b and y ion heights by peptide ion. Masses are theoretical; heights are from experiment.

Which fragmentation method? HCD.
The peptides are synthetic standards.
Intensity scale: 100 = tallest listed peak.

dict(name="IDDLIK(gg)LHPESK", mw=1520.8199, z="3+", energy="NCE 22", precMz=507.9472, msms=[(147.113,1,"y1"),(229.118,22,"b2"),(234.145,6,"y2"),(299.153,1,"y5++"),(344.145,10,"b3"),(355.695,1,"y6++"),(457.229,5,"b4"),(460.240,10,"y4"),(476.764,10,"y7++"),(531.801,2,"b8++"),(533.306,24,"y8++"),(570.313,2,"b5"),(589.848,13,"y9++"),(597.299,4,"y5"),(644.848,4,"b10++"),(647.362,75,"y10++"),(688.364,2,"b11++"),(704.875,100,"y11++"),(710.383,5,"y6"),(952.521,3,"y7")])

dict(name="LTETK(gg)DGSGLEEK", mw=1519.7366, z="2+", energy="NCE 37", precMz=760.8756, msms=[(147.113,32,"y1"),(215.139,28,"b2"),(276.155,41,"y2"),(405.198,20,"y3"),(518.282,14,"y4"),(575.304,39,"y5"),(662.336,18,"y6"),(719.357,83,"y7"),(834.384,100,"y8"),(1076.522,35,"y9"),(1177.570,26,"y10"),(1306.612,15,"y11")])

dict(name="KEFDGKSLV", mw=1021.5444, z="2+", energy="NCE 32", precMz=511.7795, msms=[(118.086,69,"y1"),(231.170,48,"y2"),(258.145,24,"b2"),(396.698,31,"b7++"),(405.213,28,"b3"),(446.297,17,"y4"),(453.240,69,"b8++"),(503.319,24,"y5"),(520.240,52,"b4"),(577.262,38,"b5"),(618.346,31,"y6"),(705.357,100,"b6"),(765.414,79,"y7"),(792.389,28,"b7"),(894.457,59,"y8"),(905.473,28,"b8")])

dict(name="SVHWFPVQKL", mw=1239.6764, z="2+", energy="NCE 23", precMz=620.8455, msms=[(187.108,2,"b2"),(260.197,28,"y2"),(324.167,36,"b3"),(377.687,4,"b6++"),(388.255,8,"y3"),(427.221,2,"b7++"),(491.251,4,"b8++"),(510.246,24,"b4"),(527.795,100,"y8++"),(555.298,9,"b9++"),(577.329,3,"y9++"),(584.377,28,"y5"),(657.314,36,"b5"),(731.445,28,"y6"),(754.367,3,"b6"),(853.436,22,"b7"),(917.524,38,"y7"),(981.494,45,"b8"),(1054.583,8,"y8"),(1109.589,1,"b9")])

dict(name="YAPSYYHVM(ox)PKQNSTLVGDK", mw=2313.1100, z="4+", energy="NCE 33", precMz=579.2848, msms=[(147.113,46,"y1"),(235.108,76,"b2"),(262.140,20,"y2"),(319.161,73,"y3"),(418.230,56,"y4"),(523.940,14,"y14+++"),(531.314,37,"y5"),(545.299,4,"y10++"),(578.294,15,"y15+++"),(593.825,50,"y11++"),(632.361,27,"y6"),(632.649,22,"y16+++"),(661.660,64,"y17+++"),(667.343,35,"y12++"),(694.010,100,"y18+++"),(716.877,18,"y13++"),(717.690,5,"y19+++"),(719.393,30,"y7"),(785.406,45,"y14++"),(833.436,34,"y8"),(866.938,35,"y15++"),(948.470,32,"y16++"),(948.951,23,"b16++"),(961.495,31,"y9"),(991.986,44,"y17++"),(1186.643,32,"y11"),(1333.678,9,"y12")])

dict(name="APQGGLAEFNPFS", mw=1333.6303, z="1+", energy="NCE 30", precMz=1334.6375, msms=[(169.097,5,"b2"),(253.118,6,"y2"),(297.156,8,"b3"),(350.171,61,"y3"),(354.177,10,"b4"),(411.199,22,"b5"),(464.214,19,"y4"),(524.283,97,"b6"),(595.320,62,"b7"),(611.282,7,"y5"),(724.362,91,"b8"),(811.362,7,"y7"),(871.431,61,"b9"),(985.474,100,"b10"),(1038.489,5,"y10"),(1082.526,7,"b11"),(1229.595,10,"b12"),(1263.600,14,"y12")])

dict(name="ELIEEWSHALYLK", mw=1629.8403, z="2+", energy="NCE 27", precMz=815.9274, msms=[(147.113,31,"y1"),(243.134,100,"b2"),(260.197,34,"y2"),(356.218,22,"b3"),(423.260,37,"y3"),(485.261,17,"b4"),(509.279,3,"y8++"),(536.344,16,"y4"),(548.259,3,"b9++"),(573.801,10,"y9++"),(604.801,3,"b10++"),(607.381,20,"y5"),(614.303,14,"b5"),(638.322,34,"y10++"),(686.333,5,"b11++"),(694.864,82,"y11++"),(744.440,25,"y6"),(751.406,16,"y12++"),(800.383,7,"b6"),(831.472,54,"y7"),(887.415,6,"b7"),(1017.552,59,"y8"),(1024.473,5,"b8"),(1095.510,15,"b9"),(1146.594,47,"y9"),(1208.595,28,"b10"),(1275.637,66,"y10"),(1371.658,24,"b11"),(1388.721,22,"y11"),(1484.742,15,"b12")])

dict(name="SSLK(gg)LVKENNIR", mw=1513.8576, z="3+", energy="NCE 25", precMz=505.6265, msms=[(175.071,17,"b2"),(175.119,3,"y1"),(288.203,2,"y2"),(387.217,27,"y6++"),(402.246,4,"y3"),(435.774,2,"b7++"),(436.751,17,"y7++"),(493.293,35,"y8++"),(500.295,11,"b8++"),(516.289,9,"y4"),(530.293,6,"b4"),(614.362,78,"y9++"),(643.377,7,"b5"),(645.331,24,"y5"),(670.904,100,"y10++"),(714.420,30,"y11++"),(742.446,11,"b6"),(773.426,10,"y6"),(872.495,4,"y7"),(985.579,3,"y8")])

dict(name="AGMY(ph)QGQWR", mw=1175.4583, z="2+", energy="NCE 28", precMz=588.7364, msms=[(129.066,5,"b2"),(175.119,21,"y1"),(260.106,14,"b3"),(361.198,29,"y2"),(459.187,6,"y6++"),(489.257,11,"y3"),(503.136,29,"b4"),(524.707,53,"y7++"),(546.278,81,"y4"),(553.218,30,"y8++"),(631.195,6,"b5"),(674.337,81,"y5"),(688.216,2,"b6"),(816.275,2,"b7"),(917.367,100,"y6"),(1048.407,14,"y7"),(1105.428,4,"y8")])

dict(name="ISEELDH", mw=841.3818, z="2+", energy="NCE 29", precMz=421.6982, msms=[(156.077,48,"y1"),(201.123,16,"b2"),(271.104,45,"y2"),(384.188,17,"y3"),(513.230,13,"y4"),(642.273,27,"y5"),(729.305,100,"y6")])

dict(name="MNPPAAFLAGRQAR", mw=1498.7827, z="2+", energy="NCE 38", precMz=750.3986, msms=[(175.119,45,"y1"),(246.091,35,"b2"),(374.215,6,"y3"),(495.286,3,"y9++"),(579.331,24,"y11++"),(587.337,5,"y5"),(627.857,100,"y12++"),(658.374,6,"y6"),(684.878,13,"y13++"),(918.527,3,"y8"),(989.564,4,"y9"),(1060.601,4,"y10"),(1157.654,12,"y11"),(1254.707,7,"y12")])

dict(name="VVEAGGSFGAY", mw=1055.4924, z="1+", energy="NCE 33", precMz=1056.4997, msms=[(182.081,38,"y1"),(199.144,89,"b2"),(253.118,30,"y2"),(310.140,29,"y3"),(328.187,100,"b3"),(399.224,39,"b4"),(456.245,20,"b5"),(457.208,26,"y4"),(513.267,21,"b6"),(544.240,8,"y5"),(600.299,38,"b7"),(601.262,8,"y6"),(658.283,14,"y7"),(804.389,24,"b9"),(858.363,8,"y9"),(875.426,10,"b10")])